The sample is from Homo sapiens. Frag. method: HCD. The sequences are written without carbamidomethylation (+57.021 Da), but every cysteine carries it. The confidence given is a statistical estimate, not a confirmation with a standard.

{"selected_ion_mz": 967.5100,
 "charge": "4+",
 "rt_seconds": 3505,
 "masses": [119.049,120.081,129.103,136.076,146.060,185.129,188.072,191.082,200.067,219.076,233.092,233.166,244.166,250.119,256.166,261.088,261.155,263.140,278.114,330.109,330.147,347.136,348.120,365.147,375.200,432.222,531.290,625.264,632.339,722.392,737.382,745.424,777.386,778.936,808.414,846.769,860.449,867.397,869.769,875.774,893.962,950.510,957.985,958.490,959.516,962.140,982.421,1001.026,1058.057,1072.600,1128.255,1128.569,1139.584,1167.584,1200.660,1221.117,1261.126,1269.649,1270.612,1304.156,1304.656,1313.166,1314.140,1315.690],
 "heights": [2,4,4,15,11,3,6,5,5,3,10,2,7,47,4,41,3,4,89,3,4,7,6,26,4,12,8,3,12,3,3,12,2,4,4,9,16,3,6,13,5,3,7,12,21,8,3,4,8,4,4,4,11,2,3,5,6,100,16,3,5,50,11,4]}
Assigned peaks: y1-H2O at 129.103 | Imm-Y at 136.076 | int(AI) at 185.129 | int(NY-CO) at 250.119 | int(AAI) at 256.166 | y2 at 261.155 | int(NY) at 278.114 | int(NYS-H2O) at 347.136 | int(NYS) at 365.147 | y3 at 375.200 | y4 at 432.222 | y5 at 531.290 | y6 at 632.339 | y13++ at 722.392 | y7 at 745.424 | y14++ at 778.936 | y22+++ at 846.769 | y8 at 860.449 | y23+++ at 875.774 | y16++ at 893.962 | y17++ at 950.510 | y9 at 959.516 | y18++ at 1001.026 | y19++ at 1058.057 | y10 at 1072.600 | y20++ at 1139.584 | y11 at 1200.660 | y21++ at 1221.117 | y22-NH3++ at 1261.126 | y22++ at 1269.649 | y23-H2O++ at 1304.156 | y23-NH3++ at 1304.656 | y23++ at 1313.166 | y12 at 1315.690
Peptide call: [Carbamyl]-KKGPAAIQKNYSPYYNTIDDLKDQIVDLTVGNNK
Probability correct: 0.98
Modified residues: carbamylation on the N-terminus; Formula: C171H272N46O56; Precursor mass error: +6.7 ppm; Explained intensity: 72%; Bonds covered: 21 of 33; Taxon: Homo sapiens